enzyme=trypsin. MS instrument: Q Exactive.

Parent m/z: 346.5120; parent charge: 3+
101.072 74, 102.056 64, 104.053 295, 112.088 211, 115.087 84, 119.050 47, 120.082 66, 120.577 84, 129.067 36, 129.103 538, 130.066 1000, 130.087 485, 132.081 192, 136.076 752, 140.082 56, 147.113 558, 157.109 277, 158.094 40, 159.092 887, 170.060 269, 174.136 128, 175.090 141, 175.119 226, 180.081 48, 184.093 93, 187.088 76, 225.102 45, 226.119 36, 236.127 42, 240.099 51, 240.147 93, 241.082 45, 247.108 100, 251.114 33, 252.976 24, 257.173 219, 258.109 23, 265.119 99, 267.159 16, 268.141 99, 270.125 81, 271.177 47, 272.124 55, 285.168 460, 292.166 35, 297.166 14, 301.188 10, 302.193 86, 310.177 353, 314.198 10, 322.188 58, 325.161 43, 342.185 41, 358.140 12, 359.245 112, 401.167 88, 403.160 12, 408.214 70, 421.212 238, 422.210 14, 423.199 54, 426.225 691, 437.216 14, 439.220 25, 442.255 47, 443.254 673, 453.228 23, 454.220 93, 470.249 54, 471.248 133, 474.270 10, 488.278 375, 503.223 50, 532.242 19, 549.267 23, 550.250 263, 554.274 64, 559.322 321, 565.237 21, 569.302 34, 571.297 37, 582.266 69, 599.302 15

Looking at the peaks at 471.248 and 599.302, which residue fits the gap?
The gap comes to 128.054. The residue that fits is glutamine (Q), residue mass 128.059.

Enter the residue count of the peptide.
7 amino acid residues.

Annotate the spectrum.
147.113: y1 +K | 310.177: y2 +Y | 439.220: y3 +E | 285.168: b2 +RQ | 471.248: b3 +W | 236.127: b3 2+ | 599.302: b4 +Q | 129.103: y1-H2O | 130.087: y1-NH3 | 292.166: y2-H2O | 421.212: y3-H2O | 549.267: y4-H2O | 550.250: y4-NH3 | 267.159: b2-H2O | 268.141: b2-NH3 | 454.220: b3-NH3 | 257.173: a2 | 443.254: a3 | 240.099: int QE-H2O | 258.109: int QE | 101.072: immonium Q | 102.056: immonium E | 112.088: immonium R-NH3 | 136.076: immonium Y | 159.092: immonium W

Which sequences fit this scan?
RQWQEYK
Estimated confidence: 99%

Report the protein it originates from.
Putative 2-oxoacid-flavodoxin fused oxidoreductase:conserved protein 4Fe-4S cluster binding protein (ydbK, A0A0B7GX55, Treponema phagedenis), residues 1171 to 1177; it is shared, with other genes numbering 1.